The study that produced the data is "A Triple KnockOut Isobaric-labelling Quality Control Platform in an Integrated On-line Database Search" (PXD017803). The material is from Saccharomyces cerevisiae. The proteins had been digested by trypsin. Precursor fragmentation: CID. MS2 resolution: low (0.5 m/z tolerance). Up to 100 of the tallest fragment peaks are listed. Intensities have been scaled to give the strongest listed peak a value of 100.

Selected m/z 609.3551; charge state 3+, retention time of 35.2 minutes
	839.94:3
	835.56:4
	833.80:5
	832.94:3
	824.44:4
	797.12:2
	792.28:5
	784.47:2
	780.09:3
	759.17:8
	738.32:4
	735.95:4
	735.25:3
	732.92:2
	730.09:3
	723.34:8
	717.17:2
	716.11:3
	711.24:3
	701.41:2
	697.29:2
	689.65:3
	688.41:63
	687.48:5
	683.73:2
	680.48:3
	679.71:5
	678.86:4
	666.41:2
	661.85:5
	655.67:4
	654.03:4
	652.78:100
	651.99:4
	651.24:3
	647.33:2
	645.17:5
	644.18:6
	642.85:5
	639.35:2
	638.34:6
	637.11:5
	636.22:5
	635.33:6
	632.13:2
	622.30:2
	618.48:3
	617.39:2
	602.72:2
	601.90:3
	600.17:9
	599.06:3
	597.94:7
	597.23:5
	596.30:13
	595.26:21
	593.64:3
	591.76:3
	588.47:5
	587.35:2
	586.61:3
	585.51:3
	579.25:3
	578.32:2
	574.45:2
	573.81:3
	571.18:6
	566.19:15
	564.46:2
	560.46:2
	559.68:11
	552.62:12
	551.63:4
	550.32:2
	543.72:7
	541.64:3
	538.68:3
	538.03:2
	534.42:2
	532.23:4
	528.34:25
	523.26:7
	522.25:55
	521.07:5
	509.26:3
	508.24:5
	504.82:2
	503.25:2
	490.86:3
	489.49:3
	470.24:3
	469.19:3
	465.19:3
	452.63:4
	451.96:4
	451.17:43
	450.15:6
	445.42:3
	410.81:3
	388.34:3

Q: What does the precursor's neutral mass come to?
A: 1825.043 Da, i.e. (m/z − 1.00728) × 3.

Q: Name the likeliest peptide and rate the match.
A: (itraq8)-LSMSPWGQLAK(itraq8), high

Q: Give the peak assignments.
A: b9^2 at 652.78; b10^2 at 688.41; y2 at 522.25; y1 at 451.17; y7^2 at 552.62; b4 at 723.34; y2+i at 523.26; y3 at 635.33